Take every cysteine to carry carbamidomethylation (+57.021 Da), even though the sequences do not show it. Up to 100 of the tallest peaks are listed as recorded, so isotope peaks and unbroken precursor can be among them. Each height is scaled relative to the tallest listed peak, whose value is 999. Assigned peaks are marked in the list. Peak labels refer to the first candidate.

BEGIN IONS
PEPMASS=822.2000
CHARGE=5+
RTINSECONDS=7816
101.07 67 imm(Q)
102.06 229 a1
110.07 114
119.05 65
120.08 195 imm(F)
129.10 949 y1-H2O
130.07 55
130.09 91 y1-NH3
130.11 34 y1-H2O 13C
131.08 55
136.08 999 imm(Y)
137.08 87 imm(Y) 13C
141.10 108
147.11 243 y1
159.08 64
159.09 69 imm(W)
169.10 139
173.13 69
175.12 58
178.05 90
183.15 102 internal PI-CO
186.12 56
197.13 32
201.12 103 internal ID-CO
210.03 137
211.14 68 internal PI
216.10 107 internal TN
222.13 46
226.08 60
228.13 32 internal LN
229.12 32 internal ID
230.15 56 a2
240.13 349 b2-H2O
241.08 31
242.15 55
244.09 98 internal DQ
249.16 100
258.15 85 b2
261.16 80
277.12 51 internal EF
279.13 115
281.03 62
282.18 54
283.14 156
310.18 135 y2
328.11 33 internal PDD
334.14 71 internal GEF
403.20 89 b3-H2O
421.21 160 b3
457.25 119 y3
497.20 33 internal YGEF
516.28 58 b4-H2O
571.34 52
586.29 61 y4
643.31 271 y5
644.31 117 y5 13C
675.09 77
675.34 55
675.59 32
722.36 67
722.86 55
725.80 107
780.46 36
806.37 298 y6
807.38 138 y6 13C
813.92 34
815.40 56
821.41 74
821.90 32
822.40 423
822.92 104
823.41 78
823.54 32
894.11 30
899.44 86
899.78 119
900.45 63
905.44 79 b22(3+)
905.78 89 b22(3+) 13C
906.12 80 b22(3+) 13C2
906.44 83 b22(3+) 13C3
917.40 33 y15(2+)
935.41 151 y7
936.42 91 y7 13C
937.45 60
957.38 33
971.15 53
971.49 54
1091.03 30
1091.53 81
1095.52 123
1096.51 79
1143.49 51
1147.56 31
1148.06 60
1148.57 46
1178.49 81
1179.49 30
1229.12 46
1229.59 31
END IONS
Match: EKYIDQEELNKTKPIWTRNPDDITNEEYGEFYK at M+1 - 0.75; EKYIDQEELN[Deamidated]KTKPIWTRNPDDITNEEYGEFYK - 0.05

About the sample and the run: The sample was sourced from Homo sapiens. Sample conditions: material: peripheral blood mononuclear cells; treatment: inflammatory stimulation; extract: cytoplasmic protein fraction; method: Q Exactive, shotgun LC-MS/MS. enzyme=trypsin. Peptides were fragmented with HCD.